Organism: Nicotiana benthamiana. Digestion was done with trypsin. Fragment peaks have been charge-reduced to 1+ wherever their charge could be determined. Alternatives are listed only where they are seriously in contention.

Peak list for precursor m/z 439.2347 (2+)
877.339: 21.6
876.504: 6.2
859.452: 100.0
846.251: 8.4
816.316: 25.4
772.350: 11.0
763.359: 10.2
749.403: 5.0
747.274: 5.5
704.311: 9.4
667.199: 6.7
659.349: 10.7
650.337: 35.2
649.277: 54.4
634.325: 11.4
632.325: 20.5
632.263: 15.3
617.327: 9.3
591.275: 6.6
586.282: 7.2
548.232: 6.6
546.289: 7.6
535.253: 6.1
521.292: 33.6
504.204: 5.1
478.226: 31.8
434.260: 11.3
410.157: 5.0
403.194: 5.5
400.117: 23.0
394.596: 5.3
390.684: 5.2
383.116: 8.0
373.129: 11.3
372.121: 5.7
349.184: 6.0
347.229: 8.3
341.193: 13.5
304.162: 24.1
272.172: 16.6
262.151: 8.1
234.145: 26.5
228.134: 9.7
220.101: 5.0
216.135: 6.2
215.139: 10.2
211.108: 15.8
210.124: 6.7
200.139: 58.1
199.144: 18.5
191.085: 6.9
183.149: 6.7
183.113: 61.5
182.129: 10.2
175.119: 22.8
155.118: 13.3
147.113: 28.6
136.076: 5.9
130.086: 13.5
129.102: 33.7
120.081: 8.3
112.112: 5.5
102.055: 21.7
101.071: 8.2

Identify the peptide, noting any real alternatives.
QVESSLSK
Confidence: very high, 99%
Competing matches: -

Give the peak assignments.
a1+ = 101.071; immonium E = 102.055; y1-H2O+ = 129.102; y1-NH3+ = 130.086; y1+ = 147.113; a2+ = 200.139; b2-H2O+ = 210.124; b2-NH3+ = 211.108; y2-H2O+ = 216.135; b2+ = 228.134; y2+ = 234.145; y3+ = 347.229; y4+ = 434.260; y5+ = 521.292; y6-H2O+ = 632.325; y6+ = 650.337; y7+ = 749.403

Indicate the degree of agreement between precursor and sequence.
Against the calculated m/z of 439.2349, the error is -0.5 ppm.

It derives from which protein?
Neurofilament heavy polypeptide isoform X1 (LOC104245078, A0A1U7Y487, Nicotiana sylvestris), residues 35 to 42; the same sequence is also encoded elsewhere (other genes: 1).

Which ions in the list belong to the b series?
b2.

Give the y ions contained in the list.
y1, y2, y3, y4, y5, y6 and y7.